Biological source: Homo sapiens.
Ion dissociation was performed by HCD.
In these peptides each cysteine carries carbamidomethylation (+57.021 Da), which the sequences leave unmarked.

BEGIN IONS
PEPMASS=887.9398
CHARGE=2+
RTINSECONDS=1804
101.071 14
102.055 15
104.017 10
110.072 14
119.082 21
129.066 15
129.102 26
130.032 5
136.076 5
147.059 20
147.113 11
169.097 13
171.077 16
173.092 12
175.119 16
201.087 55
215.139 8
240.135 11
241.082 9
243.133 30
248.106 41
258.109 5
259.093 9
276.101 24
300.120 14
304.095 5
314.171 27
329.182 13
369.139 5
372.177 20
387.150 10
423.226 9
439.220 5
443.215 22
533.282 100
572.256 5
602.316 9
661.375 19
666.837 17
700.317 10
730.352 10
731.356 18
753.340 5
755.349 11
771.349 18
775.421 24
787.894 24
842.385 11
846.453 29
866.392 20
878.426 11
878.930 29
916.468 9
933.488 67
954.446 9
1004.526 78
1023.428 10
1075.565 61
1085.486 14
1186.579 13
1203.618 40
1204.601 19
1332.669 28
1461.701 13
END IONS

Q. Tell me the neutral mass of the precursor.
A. 1773.865 Da. Working: subtract the proton mass 1.00728 from the m/z, then multiply by 2.

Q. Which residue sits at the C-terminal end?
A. That is arginine (R).

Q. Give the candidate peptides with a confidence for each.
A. {"AELEEQAASANKPNFR": "99%"}

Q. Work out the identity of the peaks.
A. immonium Q = 101.071, immonium E = 102.055, a2 = 173.092, y1 = 175.119, b2 = 201.087, int. EL-CO = 215.139, int. EE-H2O = 241.082, int. EL = 243.133, int. EQ = 258.109, int. EE = 259.093, b3 = 314.171, int. EEQ-H2O = 369.139, int. ELE = 372.177, int. EEQ = 387.150, b4 = 443.215, y4 = 533.282, b5 = 572.256, y11^2 = 602.316, y5 = 661.375, y12^2 = 666.837, b6 = 700.317, y13^2 = 731.356, b7-H2O = 753.340, b7 = 771.349, y6 = 775.421, y14^2 = 787.894, b8 = 842.385, y7 = 846.453, precursor-H2O^2 = 878.930, y8-NH3 = 916.468, y8 = 933.488, y9 = 1004.526, y10 = 1075.565, y11-NH3 = 1186.579, y11 = 1203.618, y12 = 1332.669, y13 = 1461.701

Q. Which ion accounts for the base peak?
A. The signal at m/z 533.282 is annotated y4: the last 4 residues (PNFR), charge 1+.

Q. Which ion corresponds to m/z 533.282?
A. At m/z 533.282 the ion is y4, which denotes the last 4 residues (PNFR), charge 1+.